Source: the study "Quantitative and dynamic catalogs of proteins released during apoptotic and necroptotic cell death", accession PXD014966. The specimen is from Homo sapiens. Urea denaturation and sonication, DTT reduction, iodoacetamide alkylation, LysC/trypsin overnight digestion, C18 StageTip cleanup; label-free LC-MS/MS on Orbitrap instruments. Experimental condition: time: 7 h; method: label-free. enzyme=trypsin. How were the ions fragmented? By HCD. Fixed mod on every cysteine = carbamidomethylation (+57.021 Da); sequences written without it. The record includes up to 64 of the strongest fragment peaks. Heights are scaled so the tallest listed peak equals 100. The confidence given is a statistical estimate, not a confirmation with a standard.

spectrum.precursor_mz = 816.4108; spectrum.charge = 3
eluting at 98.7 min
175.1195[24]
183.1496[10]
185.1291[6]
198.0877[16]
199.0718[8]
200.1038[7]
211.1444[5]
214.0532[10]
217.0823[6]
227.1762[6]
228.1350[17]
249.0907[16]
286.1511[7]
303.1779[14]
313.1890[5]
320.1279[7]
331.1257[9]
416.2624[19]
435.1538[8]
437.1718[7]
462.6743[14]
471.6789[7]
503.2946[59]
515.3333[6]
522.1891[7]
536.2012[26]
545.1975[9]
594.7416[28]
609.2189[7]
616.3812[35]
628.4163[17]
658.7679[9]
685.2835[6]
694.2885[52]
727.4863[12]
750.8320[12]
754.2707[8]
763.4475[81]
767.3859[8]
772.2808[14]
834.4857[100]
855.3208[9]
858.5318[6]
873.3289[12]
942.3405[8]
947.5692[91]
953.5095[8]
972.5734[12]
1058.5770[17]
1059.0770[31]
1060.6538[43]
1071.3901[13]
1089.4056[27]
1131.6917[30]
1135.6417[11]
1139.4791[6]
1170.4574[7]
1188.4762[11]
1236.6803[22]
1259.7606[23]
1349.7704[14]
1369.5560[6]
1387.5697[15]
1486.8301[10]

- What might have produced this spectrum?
  TM[Oxidation]ADSSYTSEVQAILAFLSLQR
Certainty: confident

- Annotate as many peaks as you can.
  175.12 = y1, 303.18 = y2, 416.26 = y3, 503.29 = y4, 616.38 = y5, 763.45 = y6, 834.49 = y7, 947.57 = y8, 1060.65 = y9, 1131.69 = y10, 1259.76 = y11, 249.09 = b2, 320.13 = b3, 435.15 = b4, 522.19 = b5, 609.22 = b6, 772.28 = b7, 873.33 = b8, 1089.41 = b10, 1188.48 = b11, 1387.57 = b13, 286.15 = y2-NH3, 754.27 = b7-H2O, 855.32 = b8-H2O, 1071.39 = b10-H2O, 1170.46 = b11-H2O, 1369.56 = b13-H2O, 185.13 = int. AI, 199.07 = int. SE-H2O, 200.10 = int. QA, 217.08 = int. SE, 227.18 = int. IL, 228.14 = int. VQ, 313.19 = int. QAI

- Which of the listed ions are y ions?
  y1, y2, y3, y4, y5, y6, y7, y8, y9, y10 and y11.

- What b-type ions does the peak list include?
  b2, b3, b4, b5, b6, b7, b8, b10, b11 and b13.

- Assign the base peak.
  The peak at m/z 834.4857 is y7: the last 7 residues (AFLSLQR), charge 1+.